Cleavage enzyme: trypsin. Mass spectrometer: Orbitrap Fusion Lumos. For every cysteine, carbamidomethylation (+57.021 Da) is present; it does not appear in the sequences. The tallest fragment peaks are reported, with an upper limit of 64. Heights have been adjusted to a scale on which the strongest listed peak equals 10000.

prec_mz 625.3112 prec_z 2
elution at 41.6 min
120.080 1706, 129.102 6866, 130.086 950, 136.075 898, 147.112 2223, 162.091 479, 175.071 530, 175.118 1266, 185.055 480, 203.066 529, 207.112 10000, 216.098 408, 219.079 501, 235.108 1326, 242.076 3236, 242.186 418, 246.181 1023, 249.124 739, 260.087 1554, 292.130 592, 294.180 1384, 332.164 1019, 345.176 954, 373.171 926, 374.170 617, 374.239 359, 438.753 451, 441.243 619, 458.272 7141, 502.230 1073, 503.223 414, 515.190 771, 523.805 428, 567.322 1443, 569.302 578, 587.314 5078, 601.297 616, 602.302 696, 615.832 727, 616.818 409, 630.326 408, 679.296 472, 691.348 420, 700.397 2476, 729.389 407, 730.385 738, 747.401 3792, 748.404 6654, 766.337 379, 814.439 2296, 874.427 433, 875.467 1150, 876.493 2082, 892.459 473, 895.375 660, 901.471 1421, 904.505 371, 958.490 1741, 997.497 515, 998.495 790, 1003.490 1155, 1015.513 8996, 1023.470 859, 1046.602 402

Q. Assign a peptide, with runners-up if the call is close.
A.
  SFGGSNIEPSVR 99%

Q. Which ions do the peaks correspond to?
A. F immonium 120.08 | y1 175.12 | a2 207.11 | b2 235.11 | b3 292.13 | y4-NH3 441.24 | y4 458.27 | y5-H2O 569.30 | y5 587.31 | y6 700.40 | y7 814.44 | y8 901.47 | y9 958.49 | y10-H2O 997.50 | y10-NH3 998.50 | y10 1015.51

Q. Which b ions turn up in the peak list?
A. b2 and b3.

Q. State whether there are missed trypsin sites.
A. None were missed.

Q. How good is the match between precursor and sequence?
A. The mass error is -1.6 ppm, as the calculated m/z is 625.3122.